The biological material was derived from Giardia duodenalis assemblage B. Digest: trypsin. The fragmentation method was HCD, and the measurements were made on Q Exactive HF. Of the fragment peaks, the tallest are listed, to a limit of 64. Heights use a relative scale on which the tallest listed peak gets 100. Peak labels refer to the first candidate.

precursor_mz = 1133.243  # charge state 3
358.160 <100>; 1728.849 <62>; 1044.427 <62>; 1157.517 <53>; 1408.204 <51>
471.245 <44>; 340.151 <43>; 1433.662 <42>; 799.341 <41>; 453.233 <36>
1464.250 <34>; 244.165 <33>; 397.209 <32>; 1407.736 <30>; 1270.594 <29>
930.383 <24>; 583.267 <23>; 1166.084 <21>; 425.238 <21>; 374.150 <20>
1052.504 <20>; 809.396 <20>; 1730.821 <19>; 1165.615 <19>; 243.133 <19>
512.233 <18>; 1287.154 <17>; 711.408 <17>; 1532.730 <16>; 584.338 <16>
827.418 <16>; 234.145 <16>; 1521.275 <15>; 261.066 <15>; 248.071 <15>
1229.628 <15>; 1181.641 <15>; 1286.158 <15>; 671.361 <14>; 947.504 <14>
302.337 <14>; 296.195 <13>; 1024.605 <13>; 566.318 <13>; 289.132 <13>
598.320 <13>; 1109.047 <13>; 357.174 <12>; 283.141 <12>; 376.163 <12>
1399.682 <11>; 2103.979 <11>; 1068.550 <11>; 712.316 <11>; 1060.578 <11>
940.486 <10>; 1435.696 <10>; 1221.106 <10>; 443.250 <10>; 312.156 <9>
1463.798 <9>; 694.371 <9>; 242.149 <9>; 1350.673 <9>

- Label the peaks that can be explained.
  358.160 [b3], 1728.849 [y15], 1044.427 [y9], 1157.517 [y10], 471.245 [b4], 340.151 [b3-H2O], 1433.662 [y12], 799.341 [y7], 453.233 [b4-H2O], 1464.250 [y25++], 397.209 [y3], 1270.594 [y11], 930.383 [y8], 583.267 [y5], 1052.504 [y18++], 809.396 [b7-H2O], 243.133 [internal EI], 512.233 [y4], 1532.730 [y13], 584.338 [b5], 827.418 [b7], 234.145 [y2], 248.071 [internal SC(cam)], 1229.628 [y21++], 1181.641 [b10], 1286.158 [y22++], 296.195 [internal PVV], 566.318 [b5-H2O], 289.132 [internal C(cam)K], 1109.047 [y19++], 357.174 [internal LNE], 376.163 [internal SC(cam)K], 2103.979 [y18], 1068.550 [b9], 712.316 [y6], 940.486 [b8], 1221.106 [y21-NH3++], 443.250 [a4], 242.149 [internal LQ], 1350.673 [y23++]

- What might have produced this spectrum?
  EVEILNELQLLSC(cam)KPVVYLLNMSEADYSK
Match confidence: high
Other possibilities: none found

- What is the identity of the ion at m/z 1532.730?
  The peak at m/z 1532.730 is y13: the last 13 residues (VYLLNMSEADYSK), charge 1+.